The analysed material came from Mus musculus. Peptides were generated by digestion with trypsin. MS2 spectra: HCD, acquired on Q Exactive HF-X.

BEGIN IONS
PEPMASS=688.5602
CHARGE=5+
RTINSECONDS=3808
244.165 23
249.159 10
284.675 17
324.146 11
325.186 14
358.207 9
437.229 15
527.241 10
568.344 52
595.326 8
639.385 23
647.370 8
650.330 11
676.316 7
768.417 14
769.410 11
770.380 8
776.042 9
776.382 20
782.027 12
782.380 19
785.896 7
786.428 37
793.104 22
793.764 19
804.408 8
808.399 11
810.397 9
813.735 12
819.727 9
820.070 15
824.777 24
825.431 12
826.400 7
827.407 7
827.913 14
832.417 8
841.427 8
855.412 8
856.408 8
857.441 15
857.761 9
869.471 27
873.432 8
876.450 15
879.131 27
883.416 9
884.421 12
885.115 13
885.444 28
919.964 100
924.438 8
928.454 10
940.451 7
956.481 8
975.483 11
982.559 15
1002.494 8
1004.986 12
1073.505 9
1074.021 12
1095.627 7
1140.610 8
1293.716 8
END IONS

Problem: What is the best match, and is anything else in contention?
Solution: IWHHSFYNELRVAPEEHPTLLTEAPLNPK
How sure: 0.99

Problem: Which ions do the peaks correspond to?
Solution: {"y5": 568.344, "y8": 869.471, "y2": 244.165, "y6": 639.385, "y5++": 284.675, "b3": 437.229, "y9": 982.559, "b21+++": 857.441, "y7": 768.417, "int(PLN)": 325.186, "b13++ M+1": 827.913, "b16++": 1004.986, "b6": 808.399, "b20+++": 819.727, "b17++": 1073.505, "y3": 358.207, "y12++": 647.370, "y12": 1293.716, "y10": 1095.627, "b13++": 827.407, "b15++": 940.451}

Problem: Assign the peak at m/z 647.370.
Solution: The annotation at m/z 647.370 is y12++, which stands for the last 12 residues (PTLLTEAPLNPK), charge 2+.